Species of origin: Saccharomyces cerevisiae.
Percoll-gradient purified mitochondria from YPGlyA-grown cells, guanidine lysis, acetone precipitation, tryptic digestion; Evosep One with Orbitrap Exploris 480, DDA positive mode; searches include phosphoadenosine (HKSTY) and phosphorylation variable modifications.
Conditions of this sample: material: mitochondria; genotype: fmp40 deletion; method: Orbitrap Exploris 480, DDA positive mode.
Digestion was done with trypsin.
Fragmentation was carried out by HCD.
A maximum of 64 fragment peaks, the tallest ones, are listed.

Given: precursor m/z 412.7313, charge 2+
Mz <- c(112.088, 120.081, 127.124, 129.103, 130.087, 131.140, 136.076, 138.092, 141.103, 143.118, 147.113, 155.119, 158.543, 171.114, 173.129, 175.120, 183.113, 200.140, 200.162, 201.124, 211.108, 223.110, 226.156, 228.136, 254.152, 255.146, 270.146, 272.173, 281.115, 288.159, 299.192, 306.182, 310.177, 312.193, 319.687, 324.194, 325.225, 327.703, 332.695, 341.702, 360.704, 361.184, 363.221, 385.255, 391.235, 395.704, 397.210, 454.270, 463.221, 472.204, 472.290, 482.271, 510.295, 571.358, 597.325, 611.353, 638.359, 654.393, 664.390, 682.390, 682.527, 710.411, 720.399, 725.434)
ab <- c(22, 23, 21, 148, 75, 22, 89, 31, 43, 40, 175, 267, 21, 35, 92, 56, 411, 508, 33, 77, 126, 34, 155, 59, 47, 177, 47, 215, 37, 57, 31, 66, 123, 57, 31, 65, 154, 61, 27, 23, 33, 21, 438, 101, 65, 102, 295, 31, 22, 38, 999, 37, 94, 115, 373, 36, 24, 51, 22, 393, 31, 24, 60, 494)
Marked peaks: y1-H2O+ = 129.103; y1-NH3+ = 130.087; immonium Y = 136.076; y1+ = 147.113; a2+ = 200.140; b2-NH3+ = 211.108; b2+ = 228.136; int(SIS-H2O) = 270.146; int(SIS) = 288.159; y2+ = 310.177; y3+ = 397.210; y4+ = 510.295; y5+ = 597.325; y6+ = 710.411
Shortlist:
1) NLSISYK [0.99]
PTMs: none | Calculated mass: 823.4440 Da | Precursor mass error: +4.9 ppm | Share of listed intensity explained: 29% | Bond coverage: 6 of 6 | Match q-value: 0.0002 | Observed mass: 823.448 Da